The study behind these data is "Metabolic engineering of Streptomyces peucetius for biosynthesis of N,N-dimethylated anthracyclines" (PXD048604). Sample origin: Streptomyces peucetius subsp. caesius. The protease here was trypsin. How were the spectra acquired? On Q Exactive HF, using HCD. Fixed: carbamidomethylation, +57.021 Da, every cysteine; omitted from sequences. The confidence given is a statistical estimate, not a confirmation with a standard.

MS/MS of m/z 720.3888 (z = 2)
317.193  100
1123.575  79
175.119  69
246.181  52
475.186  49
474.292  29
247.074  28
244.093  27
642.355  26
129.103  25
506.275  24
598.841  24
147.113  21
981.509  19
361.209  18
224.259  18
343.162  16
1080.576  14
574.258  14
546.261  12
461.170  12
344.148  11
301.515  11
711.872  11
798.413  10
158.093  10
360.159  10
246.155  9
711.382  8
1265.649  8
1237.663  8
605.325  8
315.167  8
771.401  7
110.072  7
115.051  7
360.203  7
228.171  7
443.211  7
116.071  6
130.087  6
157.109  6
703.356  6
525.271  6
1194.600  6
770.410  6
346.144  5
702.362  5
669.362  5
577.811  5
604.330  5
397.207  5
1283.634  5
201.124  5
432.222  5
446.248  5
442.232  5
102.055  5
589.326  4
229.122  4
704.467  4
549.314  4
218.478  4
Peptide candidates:
- GGEVVAREPLDAAR (0.99)
PTMs: none; Formula: C60H102N20O21; Calculated mass: 1438.7528 Da; Precursor error: +7.1 ppm; Bond coverage: 10 of 13; From protein: Nicotinate phosphoribosyltransferase (OGH68_13230, A0ABY6I676); Residues: 400-413
Ions assigned: y3 at 317.193; b11 at 1123.575; y1 at 175.119; b3 at 244.093; y6 at 642.355; y11++ at 598.841; y9-NH3 at 981.509; b4 at 343.162; y10-NH3 at 1080.576; p-NH3++ at 711.872; b8 at 798.413; y1-NH3 at 158.093; y2 at 246.155; p-H2O++ at 711.382; b13 at 1265.649; a13 at 1237.663; a4 at 315.167; y7 at 771.401; b2 at 115.051; y1-H2O at 157.109; b12 at 1194.600; b7 at 669.362; int. PLDA at 397.207; y4 at 432.222; b5 at 442.232; imm. E at 102.055; y10++ at 549.314